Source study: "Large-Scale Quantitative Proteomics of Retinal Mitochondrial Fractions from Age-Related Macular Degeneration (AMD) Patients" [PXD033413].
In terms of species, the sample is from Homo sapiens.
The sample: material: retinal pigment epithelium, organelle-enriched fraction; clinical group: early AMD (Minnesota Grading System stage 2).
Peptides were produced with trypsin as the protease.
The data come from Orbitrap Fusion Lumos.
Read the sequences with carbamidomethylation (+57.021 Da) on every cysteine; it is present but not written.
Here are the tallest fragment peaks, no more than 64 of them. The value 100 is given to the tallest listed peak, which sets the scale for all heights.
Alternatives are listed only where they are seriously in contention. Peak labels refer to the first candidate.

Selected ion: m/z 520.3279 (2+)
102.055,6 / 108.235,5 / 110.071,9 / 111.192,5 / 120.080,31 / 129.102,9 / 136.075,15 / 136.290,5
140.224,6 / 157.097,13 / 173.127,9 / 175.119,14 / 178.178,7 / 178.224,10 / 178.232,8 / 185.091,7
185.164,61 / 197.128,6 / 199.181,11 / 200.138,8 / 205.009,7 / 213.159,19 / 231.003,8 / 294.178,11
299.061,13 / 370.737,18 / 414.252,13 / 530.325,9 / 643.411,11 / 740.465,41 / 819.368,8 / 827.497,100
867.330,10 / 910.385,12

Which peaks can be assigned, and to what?
immonium E 102.055; int SP-CO 157.097; y1 175.119; int SP 185.091; a2 185.164; b2 213.159; y6(2+) 370.737; y7(2+) 414.252; y4 530.325; y5 643.411; y6 740.465; y7 827.497

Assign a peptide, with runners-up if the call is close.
{"VISPLELIR": "confident, 99%"}